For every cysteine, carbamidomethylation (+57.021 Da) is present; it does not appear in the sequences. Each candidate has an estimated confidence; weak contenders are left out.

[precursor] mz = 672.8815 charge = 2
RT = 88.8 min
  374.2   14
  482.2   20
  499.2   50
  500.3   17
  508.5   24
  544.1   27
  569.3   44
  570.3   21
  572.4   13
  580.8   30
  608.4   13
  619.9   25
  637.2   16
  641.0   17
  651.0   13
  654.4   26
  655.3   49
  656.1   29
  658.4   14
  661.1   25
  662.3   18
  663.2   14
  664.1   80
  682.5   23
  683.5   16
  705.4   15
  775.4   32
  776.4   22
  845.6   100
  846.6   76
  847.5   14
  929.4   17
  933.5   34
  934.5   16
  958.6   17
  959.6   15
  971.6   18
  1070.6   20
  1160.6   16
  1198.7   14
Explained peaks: 374.2 y(4), 705.4 y(7), 933.5 y(9), 1160.6 y(12), 580.8 y(12)^2+, 971.6 b(10), 1070.6 b(11), 1198.7 b(13), 499.2 a(6), 664.1 prec-H2O^2+, 934.5 y(9) isotope
Top hit: ALGGLDIM[Oxidation]ALVAGK (near certain, 99%)
Mods: oxidation on M8; Theoretical neutral mass: 1343.7483 Da; Precursor mass error: +0.1 ppm; Share of listed intensity explained: 29%; Bond coverage: 6 of 13; Species: Escherichia coli; Residues the ladder does not order: A1-L2, G3-L5, D6-I7, M8-L10, A12-G13

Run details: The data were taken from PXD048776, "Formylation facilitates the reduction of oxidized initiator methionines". The sample derives from Escherichia coli. Sample details: method: C18 nanoLC, Orbitrap Fusion Lumos, positive mode, DDA CID. Enzyme used for proteolysis: trypsin. MS/MS fragmentation: CID. Fragment masses are of low resolution, good to about 0.5 m/z.